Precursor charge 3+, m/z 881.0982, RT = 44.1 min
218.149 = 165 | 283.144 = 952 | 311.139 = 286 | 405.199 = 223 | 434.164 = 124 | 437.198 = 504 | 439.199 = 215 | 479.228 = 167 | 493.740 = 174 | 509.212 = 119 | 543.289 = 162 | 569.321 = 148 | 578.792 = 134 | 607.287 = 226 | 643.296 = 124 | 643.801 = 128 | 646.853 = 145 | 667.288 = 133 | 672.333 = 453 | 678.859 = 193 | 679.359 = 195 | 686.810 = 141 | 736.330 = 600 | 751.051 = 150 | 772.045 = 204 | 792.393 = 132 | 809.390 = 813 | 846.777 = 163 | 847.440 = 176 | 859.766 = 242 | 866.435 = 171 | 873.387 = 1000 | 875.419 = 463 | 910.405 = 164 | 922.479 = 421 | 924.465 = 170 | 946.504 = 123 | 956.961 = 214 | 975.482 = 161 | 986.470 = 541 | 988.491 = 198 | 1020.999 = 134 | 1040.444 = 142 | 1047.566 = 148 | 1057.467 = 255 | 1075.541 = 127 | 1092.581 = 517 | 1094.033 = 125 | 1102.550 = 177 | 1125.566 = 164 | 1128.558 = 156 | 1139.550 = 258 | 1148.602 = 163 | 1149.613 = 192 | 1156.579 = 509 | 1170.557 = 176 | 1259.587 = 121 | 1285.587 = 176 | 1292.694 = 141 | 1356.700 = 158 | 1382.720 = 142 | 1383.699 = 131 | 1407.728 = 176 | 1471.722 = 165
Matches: {"FYQNNKDFIDSLGLLHEQNM(ox)AK": "high"}
Mods: oxidation on M20
Formula: C117H177N31O37S
Share of listed intensity explained: 73%
Cleavages seen: 15 of 21
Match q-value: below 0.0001
Organism: Homo sapiens
Measured neutral mass: 2640.273 Da
Order taken from the database: F1-Y2, K6-D7, G13-L14, N19-M20, A21-K22
Ions assigned: y2 (218.149), a2 (283.144), b2 (311.139), y7-CH4SO^2 (405.199), y7^2 (437.198), b3 (439.199), y4 (479.228), y8^2 (493.740), int. HEQN (509.212), y5-CH4SO (543.289), y10^2 (578.792), y5 (607.287), b10^2 (643.296), b10^2+i (643.801), b5 (667.288), y6-CH4SO (672.333), b11^2 (686.810), y6 (736.330), y7-CH4SO (809.390), p-CH4SO^3 (859.766), y15^2 (866.435), y7 (873.387), p-NH3^3 (875.419), b7 (910.405), y8-CH4SO (922.479), y8 (986.470), b8-NH3 (1040.444), b8 (1057.467), y10-CH4SO (1092.581), y10-NH3 (1139.550), y10 (1156.579), b9 (1170.557), b10 (1285.587), y12-CH4SO (1292.694), y12 (1356.700), y13-CH4SO (1407.728), y13 (1471.722)

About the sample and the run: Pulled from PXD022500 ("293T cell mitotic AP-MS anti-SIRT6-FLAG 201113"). Material from Homo sapiens was analysed. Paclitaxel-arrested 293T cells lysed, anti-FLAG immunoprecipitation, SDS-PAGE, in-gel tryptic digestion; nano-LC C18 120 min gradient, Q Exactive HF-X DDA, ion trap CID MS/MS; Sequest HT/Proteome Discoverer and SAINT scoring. Sample details: strain: HEK293T; material: cells; treatment: paclitaxel (mitotic arrest); time: mitosis; medium: DMEM with 10% fetal bovine serum; extract: anti-FLAG immunoprecipitation, in-gel digest. Protease used: trypsin. Fragmented using HCD.